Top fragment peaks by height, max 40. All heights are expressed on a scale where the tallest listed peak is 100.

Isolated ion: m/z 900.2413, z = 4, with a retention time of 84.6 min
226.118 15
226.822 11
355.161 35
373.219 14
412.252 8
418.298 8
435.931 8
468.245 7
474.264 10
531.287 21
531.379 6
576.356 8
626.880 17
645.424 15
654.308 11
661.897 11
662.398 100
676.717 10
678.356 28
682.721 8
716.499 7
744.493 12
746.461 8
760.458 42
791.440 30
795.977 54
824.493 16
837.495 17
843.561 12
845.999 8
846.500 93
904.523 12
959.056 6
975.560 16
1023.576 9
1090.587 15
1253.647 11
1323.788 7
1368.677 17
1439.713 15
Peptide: [TMTpro]-AGGK[TMTpro]TQTAPVATPQELADYDAIIFGTPTR
Match confidence: near certain, 99%
PTMs: a TMTpro tag on the N-terminus and a TMTpro tag on K4 | Calculated mass: 3596.9336 Da | Precursor error: +0.7 ppm | Intensity explained: 81% | Cleavages seen: 19 of 28 | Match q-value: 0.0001 | Order not fixed by the main ion series: A1-Q6, P9-V10, P13-Q14, P27-R29
Fragment matches: {"226.118": "int PQ", "355.161": "int PQE", "373.219": "y3", "468.245": "int PQEL", "474.264": "y4", "531.287": "y5", "576.356": "b6(2+)", "626.880": "b7(2+)", "654.308": "int PQELAD", "662.398": "b8(2+)", "678.356": "y6", "760.458": "b10(2+)", "791.440": "y7", "795.977": "b11(2+)", "837.495": "b12-18(2+)", "846.500": "b12(2+)", "904.523": "y8", "959.056": "b14(2+)", "975.560": "y9", "1023.576": "b15(2+)", "1090.587": "y10", "1253.647": "y11", "1323.788": "b8", "1368.677": "y12", "1439.713": "y13"}

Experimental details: Cleavage enzyme: trypsin. The data come from Orbitrap Fusion Lumos.